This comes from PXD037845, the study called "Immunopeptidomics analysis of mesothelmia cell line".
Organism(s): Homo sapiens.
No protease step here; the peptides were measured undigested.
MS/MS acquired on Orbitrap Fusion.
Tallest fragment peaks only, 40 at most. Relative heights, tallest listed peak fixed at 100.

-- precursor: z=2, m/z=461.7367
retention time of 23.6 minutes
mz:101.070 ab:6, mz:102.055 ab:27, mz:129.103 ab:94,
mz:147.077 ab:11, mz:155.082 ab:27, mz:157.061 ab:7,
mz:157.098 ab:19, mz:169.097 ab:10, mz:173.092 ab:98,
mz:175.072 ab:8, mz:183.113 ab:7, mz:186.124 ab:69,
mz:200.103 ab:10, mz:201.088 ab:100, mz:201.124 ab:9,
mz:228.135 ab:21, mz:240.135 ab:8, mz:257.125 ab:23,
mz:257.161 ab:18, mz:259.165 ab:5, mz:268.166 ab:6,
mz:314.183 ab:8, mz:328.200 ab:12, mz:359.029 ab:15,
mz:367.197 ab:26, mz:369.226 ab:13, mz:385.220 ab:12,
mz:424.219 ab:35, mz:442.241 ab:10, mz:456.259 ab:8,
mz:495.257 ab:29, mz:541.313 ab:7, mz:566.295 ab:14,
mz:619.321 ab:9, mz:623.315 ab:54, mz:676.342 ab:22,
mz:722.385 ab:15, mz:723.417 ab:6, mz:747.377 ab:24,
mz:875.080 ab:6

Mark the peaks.
y3	367.197
y4	424.219
y5	495.257
y6	566.295
y7	623.315
y8	722.385
b2	201.088
a2	173.092
internal-VG-CO	129.103
internal-VG	157.098
internal-GK	186.124
internal-GAA	200.103
internal-VGA	228.135
internal-GAAG	257.125
internal-AGK	257.161
internal-AGKG	314.183
internal-AAGK	328.200
imm(E)	102.055

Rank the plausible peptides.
{"AEVGAAGKGY": "99%"}

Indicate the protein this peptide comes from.
Translation initiation factor eIF2B subunit epsilon (EIF2B5, Q13144), residues 486 to 495.